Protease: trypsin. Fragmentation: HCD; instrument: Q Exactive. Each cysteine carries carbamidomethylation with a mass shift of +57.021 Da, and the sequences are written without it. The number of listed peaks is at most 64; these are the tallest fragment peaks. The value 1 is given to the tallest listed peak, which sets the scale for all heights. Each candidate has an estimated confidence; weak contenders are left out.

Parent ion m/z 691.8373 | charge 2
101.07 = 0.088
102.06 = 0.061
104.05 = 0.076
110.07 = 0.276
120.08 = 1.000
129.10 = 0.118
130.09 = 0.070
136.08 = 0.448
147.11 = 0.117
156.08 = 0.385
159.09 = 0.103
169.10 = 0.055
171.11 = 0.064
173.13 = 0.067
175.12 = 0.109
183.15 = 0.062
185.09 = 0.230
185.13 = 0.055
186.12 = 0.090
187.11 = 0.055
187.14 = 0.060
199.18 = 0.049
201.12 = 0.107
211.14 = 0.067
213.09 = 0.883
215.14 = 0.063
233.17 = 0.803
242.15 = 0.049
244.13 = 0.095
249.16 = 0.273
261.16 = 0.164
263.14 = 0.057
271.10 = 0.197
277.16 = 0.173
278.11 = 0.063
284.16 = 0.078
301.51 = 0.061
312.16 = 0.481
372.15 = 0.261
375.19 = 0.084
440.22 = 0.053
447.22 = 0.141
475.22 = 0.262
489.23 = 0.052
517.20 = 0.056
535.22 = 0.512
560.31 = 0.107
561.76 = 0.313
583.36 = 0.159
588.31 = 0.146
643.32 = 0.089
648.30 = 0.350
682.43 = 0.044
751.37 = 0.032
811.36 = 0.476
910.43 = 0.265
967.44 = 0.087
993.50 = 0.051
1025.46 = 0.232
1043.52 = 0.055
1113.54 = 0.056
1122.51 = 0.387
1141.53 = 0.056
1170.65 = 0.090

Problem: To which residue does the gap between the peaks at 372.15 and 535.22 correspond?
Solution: Gap of 163.07 observed, consistent with residue mass 163.06 for tyrosine (Y).

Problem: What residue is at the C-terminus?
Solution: Histidine, H.

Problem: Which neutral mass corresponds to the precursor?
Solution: That works out to 1381.660 Da: (m/z − 1.00728) × 2.

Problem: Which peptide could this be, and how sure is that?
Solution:
1. FLPDVYIYTDH 99%

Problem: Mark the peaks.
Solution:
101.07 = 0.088 [none]
102.06 = 0.061 [none]
104.05 = 0.076 [none]
110.07 = 0.276 [immonium H]
120.08 = 1.000 [immonium F]
129.10 = 0.118 [none]
130.09 = 0.070 [none]
136.08 = 0.448 [immonium Y]
147.11 = 0.117 [none]
156.08 = 0.385 [y1]
159.09 = 0.103 [none]
169.10 = 0.055 [none]
171.11 = 0.064 [none]
173.13 = 0.067 [none]
175.12 = 0.109 [none]
183.15 = 0.062 [int LP-CO]
185.09 = 0.230 [int PD-CO]
185.13 = 0.055 [none]
186.12 = 0.090 [none]
187.11 = 0.055 [none]
187.14 = 0.060 [none]
199.18 = 0.049 [none]
201.12 = 0.107 [none]
211.14 = 0.067 [int LP]
213.09 = 0.883 [int PD]
215.14 = 0.063 [none]
233.17 = 0.803 [a2]
242.15 = 0.049 [none]
244.13 = 0.095 [none]
249.16 = 0.273 [int YI-CO]
261.16 = 0.164 [b2]
263.14 = 0.057 [int VY]
271.10 = 0.197 [y2]
277.16 = 0.173 [int YI]
278.11 = 0.063 [none]
284.16 = 0.078 [none]
301.51 = 0.061 [none]
312.16 = 0.481 [int PDV]
372.15 = 0.261 [y3]
375.19 = 0.084 [none]
440.22 = 0.053 [int YIY]
447.22 = 0.141 [none]
475.22 = 0.262 [int PDVY]
489.23 = 0.052 [none]
517.20 = 0.056 [y4-H2O]
535.22 = 0.512 [y4]
560.31 = 0.107 [none]
561.76 = 0.313 [y9^2]
583.36 = 0.159 [none]
588.31 = 0.146 [int PDVYI]
643.32 = 0.089 [none]
648.30 = 0.350 [y5]
682.43 = 0.044 [none]
751.37 = 0.032 [int PDVYIY]
811.36 = 0.476 [y6]
910.43 = 0.265 [y7]
967.44 = 0.087 [none]
993.50 = 0.051 [b8-H2O]
1025.46 = 0.232 [y8]
1043.52 = 0.055 [none]
1113.54 = 0.056 [none]
1122.51 = 0.387 [y9]
1141.53 = 0.056 [none]
1170.65 = 0.090 [none]

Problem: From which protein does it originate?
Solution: RNA 3'-terminal phosphate cyclase-like protein (RCL1, A0A8V0YA32, Gallus gallus), residues 220 to 230.

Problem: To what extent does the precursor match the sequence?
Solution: Calculated m/z 691.8350 implies an error of +3.3 ppm.